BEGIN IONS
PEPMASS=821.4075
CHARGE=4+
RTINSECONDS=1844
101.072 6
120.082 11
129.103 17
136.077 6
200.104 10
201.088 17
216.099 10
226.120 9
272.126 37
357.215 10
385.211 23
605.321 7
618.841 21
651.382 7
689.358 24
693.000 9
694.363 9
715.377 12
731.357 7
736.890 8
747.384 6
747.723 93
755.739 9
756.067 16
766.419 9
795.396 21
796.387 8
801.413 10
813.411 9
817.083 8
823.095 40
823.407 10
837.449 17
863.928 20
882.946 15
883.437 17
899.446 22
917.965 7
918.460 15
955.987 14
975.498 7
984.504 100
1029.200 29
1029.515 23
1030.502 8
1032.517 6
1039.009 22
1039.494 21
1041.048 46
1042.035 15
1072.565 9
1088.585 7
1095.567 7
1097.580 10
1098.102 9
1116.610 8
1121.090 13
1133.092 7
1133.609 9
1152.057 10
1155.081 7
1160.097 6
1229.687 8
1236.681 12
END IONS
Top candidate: AQSFDQGKLSGTDIAYELLQSHGRPMNYR
Match probability: 0.60
Alternatives: none in contention
Observed mass: 3281.601 Da
Labelled peaks: 101.072: Imm-Q, 120.082: Imm-F, 136.077: Imm-Y, 200.104: b2, 917.965: y15++, 918.460: y15++ iso1, 975.498: b9, 1030.502: y8

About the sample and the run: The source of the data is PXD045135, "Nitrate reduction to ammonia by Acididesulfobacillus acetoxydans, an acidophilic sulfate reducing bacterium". The sample analysed here came from Acididesulfobacillus acetoxydans. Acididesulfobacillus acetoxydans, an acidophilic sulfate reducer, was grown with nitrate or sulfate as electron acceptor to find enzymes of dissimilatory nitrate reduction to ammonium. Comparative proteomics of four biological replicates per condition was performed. Sample conditions: strain: DSM 29876; material: cells; medium: anoxic basal medium with glycerol and yeast extract; time: mid-exponential phase; treatment: nitrate as electron acceptor (20 mM nitrate). Protease used: trypsin. The instrument in this experiment was Orbitrap Exploris 480; ions were fragmented by HCD.